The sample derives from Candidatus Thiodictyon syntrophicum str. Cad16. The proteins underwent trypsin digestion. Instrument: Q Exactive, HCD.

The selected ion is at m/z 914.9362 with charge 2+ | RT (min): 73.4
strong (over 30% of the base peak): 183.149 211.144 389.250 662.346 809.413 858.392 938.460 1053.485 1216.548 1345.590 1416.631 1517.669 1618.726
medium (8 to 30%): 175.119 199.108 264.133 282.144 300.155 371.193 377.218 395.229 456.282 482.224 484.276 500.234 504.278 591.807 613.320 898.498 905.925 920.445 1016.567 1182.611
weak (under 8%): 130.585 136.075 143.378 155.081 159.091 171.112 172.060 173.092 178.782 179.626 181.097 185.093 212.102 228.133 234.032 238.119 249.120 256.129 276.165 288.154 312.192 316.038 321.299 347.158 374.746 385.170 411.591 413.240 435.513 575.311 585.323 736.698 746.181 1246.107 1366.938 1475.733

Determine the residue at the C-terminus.
R = arginine.

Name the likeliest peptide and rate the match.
{"LPTTAEYDEFSADLTR": 0.99}

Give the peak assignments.
y10 1216.548, y11 1345.590, y12 1416.631, y9 1053.485, y3 389.250, y8 938.460, y14 1618.726, y7 809.413, y15^2 858.392, a2 183.149, y13 1517.669, y6 662.346, b2 211.144, PTTAE internal 500.234, PTT-H2O internal 282.144, y4 504.278, PTTA internal 371.193, a5 456.282, PT internal 199.108, b5 484.276, y1 175.119, b6 613.320, PTT internal 300.155, b4-H2O 395.229, p-H2O^2 905.925, y8-H2O 920.445, PT-CO internal 171.112, a6 585.323, b4 413.240, TA-H2O internal 155.081, y5 575.311, PT-H2O internal 181.097, b3 312.192, TA internal 173.092, y2 276.165, Imm-Y 136.075